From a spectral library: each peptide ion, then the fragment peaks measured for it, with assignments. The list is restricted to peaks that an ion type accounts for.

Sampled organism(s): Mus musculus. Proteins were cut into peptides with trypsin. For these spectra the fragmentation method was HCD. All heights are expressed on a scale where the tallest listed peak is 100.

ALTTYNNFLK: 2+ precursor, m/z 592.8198
120.081 : 27 "imm F"
129.102 : 25 "y1-H2O"
130.086 : 28 "y1-NH3"
136.076 : 19 "imm Y"
147.113 : 25 "y1"
157.134 : 100 "a2"
175.108 : 11 "internal TT-CO"
185.092 : 10 "internal TT-H2O"
185.129 : 32 "b2"
197.128 : 5 "internal LT-H2O"
203.103 : 7 "internal TT"
215.139 : 4 "internal LT"
229.093 : 9 "internal NN"
260.197 : 9 "y2"
262.119 : 4 "internal NF"
268.166 : 5 "b3-H2O"
278.114 : 10 "internal YN"
376.162 : 10 "internal NNF"
392.157 : 7 "internal YNN"
407.265 : 9 "y3"
521.309 : 5 "y4"
539.225 : 4 "internal YNNF"
618.326 : 4 "y5-NH3"
635.351 : 12 "y5"
798.415 : 16 "y6"
899.463 : 9 "y7"
1000.510 : 7 "y8"
1001.512 : 7 "y8 13C"
How sure: near certain, 99%

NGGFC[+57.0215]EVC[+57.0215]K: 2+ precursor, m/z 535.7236
102.055 : 9 "imm E"
120.081 : 100 "imm F"
129.102 : 74 "y1-H2O"
130.087 : 43 "y1-NH3"
133.043 : 31 "imm C(cam)"
144.077 : 16 "a2"
147.113 : 54 "y1"
155.045 : 11 "b2-NH3"
172.072 : 44 "b2"
212.066 : 14 "b3-NH3"
229.093 : 21 "b3"
260.107 : 10 "internal VC[+57.0215]"
289.133 : 17 "y2-H2O"
290.081 : 26 "internal C[+57.0215]E"
290.116 : 10 "y2-NH3"
307.143 : 81 "y2"
308.106 : 8 "internal FC[+57.0215]"
389.149 : 15 "internal C[+57.0215]EV"
406.211 : 27 "y3"
437.149 : 9 "internal FC[+57.0215]E"
517.245 : 11 "y4-H2O"
695.285 : 38 "y5"
842.353 : 10 "y6"
899.378 : 8 "y7"
956.394 : 8 "y8"
How sure: near certain, 99%

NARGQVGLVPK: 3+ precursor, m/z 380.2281
129.102 : 40 "y1-H2O"
130.086 : 18 "y1-NH3"
143.118 : 10 "internal GL-CO"
147.113 : 44 "y1"
158.093 : 4 "a2"
171.113 : 6 "internal GL"
185.165 : 38 "internal LV-CO"
197.129 : 4 "internal VP"
213.160 : 9 "internal LV"
226.155 : 18 "y2-H2O"
244.166 : 100 "y2"
270.181 : 4 "internal VGL"
343.234 : 11 "y3"
382.183 : 6 "b4-NH3"
399.210 : 6 "b4"
456.318 : 4 "y4"
499.273 : 10 "a5"
510.242 : 7 "b5-NH3"
513.340 : 13 "y5"
527.269 : 16 "b5"
How sure: near certain, 99%

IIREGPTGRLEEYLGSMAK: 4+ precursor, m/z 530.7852
102.056 : 13 "imm E"
104.053 : 22 "imm M"
129.103 : 76 "y1-H2O"
130.087 : 42 "y1-NH3"
136.076 : 100 "imm Y"
147.113 : 46 "y1"
199.181 : 15 "a2"
200.140 : 8 "y2-H2O"
201.124 : 7 "y2-NH3"
218.150 : 32 "y2"
258.091 : 12 "internal GSM-H2O"
276.101 : 10 "internal GSM"
349.190 : 10 "y3"
436.222 : 9 "y4"
490.785 : 7 "b9++"
493.244 : 48 "y5"
569.342 : 9 "b5"
606.330 : 12 "y6"
611.850 : 17 "b11++"
667.366 : 11 "b12-H2O++"
669.682 : 9 "y18+++"
670.017 : 13 "y18+++ 13C"
676.371 : 88 "b12++"
757.902 : 23 "b13++"
How sure: near certain, 99%